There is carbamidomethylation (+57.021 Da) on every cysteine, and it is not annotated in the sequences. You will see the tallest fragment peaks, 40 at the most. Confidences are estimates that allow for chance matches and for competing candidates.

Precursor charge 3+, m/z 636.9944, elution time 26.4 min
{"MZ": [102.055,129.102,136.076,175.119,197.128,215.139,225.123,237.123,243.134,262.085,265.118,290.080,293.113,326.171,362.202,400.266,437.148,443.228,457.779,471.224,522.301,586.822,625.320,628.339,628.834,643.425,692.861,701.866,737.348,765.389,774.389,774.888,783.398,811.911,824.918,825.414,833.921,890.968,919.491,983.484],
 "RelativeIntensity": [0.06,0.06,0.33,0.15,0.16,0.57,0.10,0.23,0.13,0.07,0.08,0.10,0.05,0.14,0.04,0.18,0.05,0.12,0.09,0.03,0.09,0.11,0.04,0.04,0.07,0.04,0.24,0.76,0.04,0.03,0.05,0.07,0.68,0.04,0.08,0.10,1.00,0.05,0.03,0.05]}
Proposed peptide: ELTYQ(+0.98)TEEDRKNILR (toss-up) or ELTYQ(+0.98)TEEDRKNLLR (toss-up)
The I/L forms fit the peaks equally well.
Observed mass: 1907.961 Da
Assignments under the best match: 102.055 is a1+, 136.076 is immonium Y, 175.119 is y1+, 215.139 is a2+, 225.123 is b2-H2O+, 237.123 is int(TY-CO), 243.134 is b2+, 265.118 is int(TY), 293.113 is int(YQ(+0.98)), 326.171 is b3-H2O+, 400.266 is y6++, 457.779 is y7++, 522.301 is y8++, 586.822 is y9++, 628.339 is y10-H2O++, 628.834 is y10-NH3++, 643.425 is y5+, 692.861 is y11-H2O++, 701.866 is y11++, 774.389 is y12-H2O++, 774.888 is y12-NH3++, 783.398 is y12++, 824.918 is y13-H2O++, 825.414 is y13-NH3++, 833.921 is y13++

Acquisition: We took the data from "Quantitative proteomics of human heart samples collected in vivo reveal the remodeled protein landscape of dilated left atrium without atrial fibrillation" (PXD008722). The sample is from Homo sapiens. The sample: material: right atrium biopsy; clinical group: mitral valve regurgitation; fraction: 7. The peptides result from digestion with trypsin. Spectra were recorded on Q Exactive using HCD fragmentation.